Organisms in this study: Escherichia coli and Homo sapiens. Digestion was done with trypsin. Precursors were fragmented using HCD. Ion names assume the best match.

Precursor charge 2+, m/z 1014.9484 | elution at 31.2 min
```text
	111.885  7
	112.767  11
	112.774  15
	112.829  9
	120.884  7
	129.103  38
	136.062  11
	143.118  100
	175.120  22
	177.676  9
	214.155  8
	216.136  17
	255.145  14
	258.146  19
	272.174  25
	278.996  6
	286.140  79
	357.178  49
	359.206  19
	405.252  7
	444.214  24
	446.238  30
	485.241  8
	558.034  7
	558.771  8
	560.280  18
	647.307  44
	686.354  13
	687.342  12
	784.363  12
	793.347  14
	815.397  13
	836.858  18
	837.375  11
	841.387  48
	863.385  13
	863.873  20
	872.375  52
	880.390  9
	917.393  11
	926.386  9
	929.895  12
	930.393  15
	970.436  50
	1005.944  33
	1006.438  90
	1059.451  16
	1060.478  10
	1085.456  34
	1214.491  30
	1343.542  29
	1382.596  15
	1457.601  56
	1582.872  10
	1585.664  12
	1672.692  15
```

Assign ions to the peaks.
y1 +R	175.12
y2 +P	272.17
y3 +S	359.21
y4 +S	446.24
y5 +N	560.28
y6 +S	647.31
y7 +H	784.36
y8 +G	841.39
y9 +E	970.44
y10 +D	1085.46
y11 +E	1214.49
y12 +E	1343.54
y13 +N	1457.60
y14 +K	1585.66
y14 2+	793.35
y15 +S	1672.69
y15 2+	836.86
y16 2+ +A	872.38
y17 2+ +D	929.90
b2 +(+57.02)-ID	286.14
b3 +A	357.18
b4 +S	444.21
b6 +KN	686.35
b7 +E	815.40
b9 +ED	1059.45
b12 +EGH	1382.60
y2-NH3	255.15
y16-H2O 2+	863.39
y16-NH3 2+	863.87
a1	143.12
a2	258.15
p-H2O 2+	1005.94
p-NH3 2+	1006.44
int SK	216.14
y17 2+ M+1	930.39

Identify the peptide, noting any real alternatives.
(+57.02)-IDASKNEEDEGHSNSSPR
Confidence: fairly high

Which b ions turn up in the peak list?
b2, b3, b4, b6, b7, b9 and b12.

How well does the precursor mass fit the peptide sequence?
+2.1 ppm, based on a calculated m/z of 1014.9463.